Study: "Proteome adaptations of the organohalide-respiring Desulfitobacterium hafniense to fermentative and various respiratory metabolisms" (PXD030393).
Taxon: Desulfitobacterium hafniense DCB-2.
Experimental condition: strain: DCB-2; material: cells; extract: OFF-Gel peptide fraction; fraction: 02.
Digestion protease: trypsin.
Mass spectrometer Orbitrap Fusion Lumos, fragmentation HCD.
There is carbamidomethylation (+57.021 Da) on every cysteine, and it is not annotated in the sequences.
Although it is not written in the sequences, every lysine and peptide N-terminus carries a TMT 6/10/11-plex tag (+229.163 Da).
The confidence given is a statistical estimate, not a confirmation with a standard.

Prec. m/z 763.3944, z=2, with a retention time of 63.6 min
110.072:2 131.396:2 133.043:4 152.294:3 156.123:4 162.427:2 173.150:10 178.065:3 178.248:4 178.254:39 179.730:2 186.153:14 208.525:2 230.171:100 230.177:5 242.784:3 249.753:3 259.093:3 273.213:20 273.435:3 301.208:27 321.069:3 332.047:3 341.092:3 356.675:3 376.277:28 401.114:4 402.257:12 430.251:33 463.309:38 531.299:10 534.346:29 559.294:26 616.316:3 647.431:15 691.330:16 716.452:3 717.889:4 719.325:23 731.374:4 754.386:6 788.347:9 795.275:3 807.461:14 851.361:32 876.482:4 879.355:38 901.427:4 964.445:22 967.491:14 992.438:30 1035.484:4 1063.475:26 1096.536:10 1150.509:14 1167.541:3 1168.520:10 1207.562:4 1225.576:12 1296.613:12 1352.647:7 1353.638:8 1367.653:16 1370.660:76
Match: AEECCLASK
Est. probability: 0.99
Competing matches: nothing close
PTMs: only the fixed ones; Chemical formula: C57[13C]8H110N14[15N]2O21S2; Precursor mass error: +4.0 ppm; Matched intensity: 68%; Taxon: Desulfitobacterium hafniense; Precursor neutral mass: 1524.774 Da; Cleavage: one end was not made by the enzyme
Labelled peaks:
230.171,intact tag
463.309,y2
879.355,b5
430.251,b2
851.361,a5
992.438,b6
534.346,y3
376.277,y1
301.208,b1
1063.475,b7
559.294,b3
719.325,b4
964.445,a6
273.213,a1
691.330,a4
647.431,y4
1150.509,b8
807.461,y5
967.491,y6
1225.576,y8
402.257,a2
1096.536,y7
531.299,a3
754.386,parent-H2O 2+
133.043,Imm-C(cam)
1035.484,a7
1207.562,y8-H2O
321.069,int. CC
259.093,int. EE